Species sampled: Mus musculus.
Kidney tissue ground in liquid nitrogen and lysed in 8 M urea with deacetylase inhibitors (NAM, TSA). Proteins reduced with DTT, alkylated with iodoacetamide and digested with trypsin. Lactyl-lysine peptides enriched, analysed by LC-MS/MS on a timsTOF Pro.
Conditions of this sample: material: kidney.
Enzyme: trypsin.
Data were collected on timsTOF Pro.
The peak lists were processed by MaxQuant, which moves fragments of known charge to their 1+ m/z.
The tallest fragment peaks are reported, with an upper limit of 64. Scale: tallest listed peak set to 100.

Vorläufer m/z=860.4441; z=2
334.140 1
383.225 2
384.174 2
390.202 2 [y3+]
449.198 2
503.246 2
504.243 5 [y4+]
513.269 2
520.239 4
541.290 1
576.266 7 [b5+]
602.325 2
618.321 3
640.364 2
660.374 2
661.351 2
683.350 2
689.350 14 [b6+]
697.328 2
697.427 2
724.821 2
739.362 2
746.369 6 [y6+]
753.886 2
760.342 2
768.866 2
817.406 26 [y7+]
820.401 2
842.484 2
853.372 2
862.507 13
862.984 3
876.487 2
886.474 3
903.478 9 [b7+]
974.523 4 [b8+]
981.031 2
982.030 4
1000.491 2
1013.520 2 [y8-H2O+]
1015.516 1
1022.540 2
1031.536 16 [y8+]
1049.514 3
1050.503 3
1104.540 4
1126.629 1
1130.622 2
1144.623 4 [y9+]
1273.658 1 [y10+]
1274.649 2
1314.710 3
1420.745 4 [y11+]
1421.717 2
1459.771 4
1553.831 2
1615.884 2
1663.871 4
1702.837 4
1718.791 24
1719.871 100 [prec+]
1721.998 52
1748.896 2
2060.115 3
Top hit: GEIFELK(hib)AELNNEK 90%
Molecular formula: C76H122N18O27 | Error: +0.6 ppm | Intensity explained: 50% | Organism: Mus musculus | Precursor neutral mass: 1718.874 Da | Stretches of unproven order: G1-I3, E9-L10, N12-K14